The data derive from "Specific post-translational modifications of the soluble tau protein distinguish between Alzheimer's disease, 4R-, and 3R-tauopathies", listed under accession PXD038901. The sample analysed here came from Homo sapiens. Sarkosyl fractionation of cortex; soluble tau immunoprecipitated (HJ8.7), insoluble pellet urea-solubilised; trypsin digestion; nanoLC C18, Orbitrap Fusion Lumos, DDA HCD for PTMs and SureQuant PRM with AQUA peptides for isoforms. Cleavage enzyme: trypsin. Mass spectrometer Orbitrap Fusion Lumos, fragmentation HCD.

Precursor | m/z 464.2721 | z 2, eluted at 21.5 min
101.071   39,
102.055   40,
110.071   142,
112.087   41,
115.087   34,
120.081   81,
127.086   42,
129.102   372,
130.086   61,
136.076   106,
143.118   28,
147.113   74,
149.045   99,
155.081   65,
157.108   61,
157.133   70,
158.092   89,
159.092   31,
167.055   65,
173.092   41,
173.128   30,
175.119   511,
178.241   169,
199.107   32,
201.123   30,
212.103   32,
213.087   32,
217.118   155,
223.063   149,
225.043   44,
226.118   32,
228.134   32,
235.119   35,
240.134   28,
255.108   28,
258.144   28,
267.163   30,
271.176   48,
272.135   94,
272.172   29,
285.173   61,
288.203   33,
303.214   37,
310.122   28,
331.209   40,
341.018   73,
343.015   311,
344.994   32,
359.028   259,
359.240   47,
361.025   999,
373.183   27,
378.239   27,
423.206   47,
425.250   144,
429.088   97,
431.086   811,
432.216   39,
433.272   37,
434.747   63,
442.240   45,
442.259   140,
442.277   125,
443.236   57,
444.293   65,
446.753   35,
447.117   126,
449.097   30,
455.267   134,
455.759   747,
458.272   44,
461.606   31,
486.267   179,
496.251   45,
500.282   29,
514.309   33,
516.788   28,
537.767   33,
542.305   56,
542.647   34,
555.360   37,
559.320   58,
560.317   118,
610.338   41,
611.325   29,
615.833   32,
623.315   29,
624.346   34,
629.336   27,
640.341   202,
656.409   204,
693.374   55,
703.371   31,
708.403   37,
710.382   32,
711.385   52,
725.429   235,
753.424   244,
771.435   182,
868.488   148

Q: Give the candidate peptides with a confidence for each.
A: RDTLPGLR (almost certain, 99%)

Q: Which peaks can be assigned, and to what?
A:
112.087 imm R-17
157.108 y1-18
158.092 y1-17
175.119 y1
255.108 b2-17
271.176 y2-17
272.135 b2
288.203 y2
373.183 b3
425.250 y4-17
442.277 y4
455.267 precursor-18^2
455.759 precursor-17^2
458.272 a4
486.267 b4
555.360 y5
623.315 b6-17
640.341 b6
656.409 y6
725.429 a7
753.424 b7
771.435 y7

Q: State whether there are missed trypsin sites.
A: The count is 1, after R1.

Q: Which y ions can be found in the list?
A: y1, y2, y4, y5, y6 and y7.

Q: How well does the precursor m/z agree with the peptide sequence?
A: -0.1 ppm, based on a calculated m/z of 464.2722.

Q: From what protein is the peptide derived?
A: Dynamin-1 (DNM1, Q05193), residues 290 to 297.